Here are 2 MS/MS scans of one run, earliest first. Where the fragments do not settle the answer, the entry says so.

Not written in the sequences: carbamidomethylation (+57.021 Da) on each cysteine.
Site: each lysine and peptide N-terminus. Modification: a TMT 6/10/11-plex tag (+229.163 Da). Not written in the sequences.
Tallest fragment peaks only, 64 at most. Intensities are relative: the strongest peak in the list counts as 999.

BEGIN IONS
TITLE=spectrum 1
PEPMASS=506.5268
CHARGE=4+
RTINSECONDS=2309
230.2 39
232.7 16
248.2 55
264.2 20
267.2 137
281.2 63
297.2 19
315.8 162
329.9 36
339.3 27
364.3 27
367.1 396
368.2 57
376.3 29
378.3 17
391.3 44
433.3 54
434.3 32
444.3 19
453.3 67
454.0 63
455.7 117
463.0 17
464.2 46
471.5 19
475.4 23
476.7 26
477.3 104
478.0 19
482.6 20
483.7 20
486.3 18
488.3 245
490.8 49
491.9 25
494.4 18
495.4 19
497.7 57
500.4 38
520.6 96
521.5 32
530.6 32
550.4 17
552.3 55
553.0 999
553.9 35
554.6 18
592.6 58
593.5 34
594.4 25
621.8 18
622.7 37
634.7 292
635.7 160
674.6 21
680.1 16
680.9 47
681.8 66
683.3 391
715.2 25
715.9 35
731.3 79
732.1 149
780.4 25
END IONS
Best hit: not identified

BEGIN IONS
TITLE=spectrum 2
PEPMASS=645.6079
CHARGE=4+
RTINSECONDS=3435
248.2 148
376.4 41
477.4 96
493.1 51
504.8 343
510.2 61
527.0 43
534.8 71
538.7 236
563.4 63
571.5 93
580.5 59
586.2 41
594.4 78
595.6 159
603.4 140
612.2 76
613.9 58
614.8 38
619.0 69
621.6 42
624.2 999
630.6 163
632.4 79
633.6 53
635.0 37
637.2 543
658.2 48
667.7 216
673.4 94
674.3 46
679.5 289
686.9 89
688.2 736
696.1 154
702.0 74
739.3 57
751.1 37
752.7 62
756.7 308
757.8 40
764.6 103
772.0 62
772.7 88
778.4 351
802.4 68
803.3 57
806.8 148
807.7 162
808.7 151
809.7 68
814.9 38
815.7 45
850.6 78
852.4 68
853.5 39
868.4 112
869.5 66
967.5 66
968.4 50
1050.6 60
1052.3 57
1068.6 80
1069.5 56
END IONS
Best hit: no reliable match

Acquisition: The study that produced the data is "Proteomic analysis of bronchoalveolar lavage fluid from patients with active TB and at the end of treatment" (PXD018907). Organism(s): Homo sapiens. BALF supernatant filtered, concentrated, albumin/IgG depleted, acetone precipitated, FASP trypsin digestion, TMT 10-plex labelling, pooled, C18 StageTip high-pH fractionation (10 fractions); nanoLC C18, Orbitrap Fusion Lumos, positive DDA SPS-MS3. Experimental condition: material: bronchoalveolar lavage fluid supernatant; mixed groups: active TB pretreatment and end of treatment in one TMT set; extract: albumin and IgG depleted, C18 StageTip fractionated peptides; fraction: fraction 9. The sample was digested using trypsin. Recorded with CID fragmentation (instrument: Orbitrap Fusion Lumos). Fragments were measured at unit resolution, so match them within 0.5 m/z.